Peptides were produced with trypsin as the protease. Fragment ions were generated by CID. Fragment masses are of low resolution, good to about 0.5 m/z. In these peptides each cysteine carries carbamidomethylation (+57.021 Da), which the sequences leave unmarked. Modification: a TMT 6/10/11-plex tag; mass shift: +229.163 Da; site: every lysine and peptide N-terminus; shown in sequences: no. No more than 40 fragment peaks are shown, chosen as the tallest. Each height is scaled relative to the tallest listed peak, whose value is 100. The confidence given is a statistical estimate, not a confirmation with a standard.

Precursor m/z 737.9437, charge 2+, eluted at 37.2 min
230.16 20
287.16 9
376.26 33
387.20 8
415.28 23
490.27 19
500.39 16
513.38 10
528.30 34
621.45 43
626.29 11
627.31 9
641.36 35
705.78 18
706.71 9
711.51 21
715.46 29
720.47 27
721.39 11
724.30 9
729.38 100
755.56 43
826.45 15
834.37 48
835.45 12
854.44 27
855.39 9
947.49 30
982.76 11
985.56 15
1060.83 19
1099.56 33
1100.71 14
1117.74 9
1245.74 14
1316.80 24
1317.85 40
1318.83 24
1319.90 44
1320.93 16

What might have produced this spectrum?
GQLINVMNK (99%)

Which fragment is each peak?
729.38 [p-18^2], 834.37 [y5], 755.56 [b5], 621.45 [y3], 641.36 [b4], 528.30 [b3], 1099.56 [b8], 376.26 [y1], 947.49 [y6], 854.44 [b6], 720.47 [y4], 415.28 [b2], 1060.83 [y7], 490.27 [y2], 500.39 [a3], 826.45 [a6], 985.56 [b7], 1100.71 [b8 M+1], 835.45 [y5 M+1], 721.39 [y4 M+1], 287.16 [b1], 855.39 [b6 M+1], 387.20 [a2]

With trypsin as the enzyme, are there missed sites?
None were missed.

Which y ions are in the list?
y1, y2, y3, y4, y5, y6 and y7.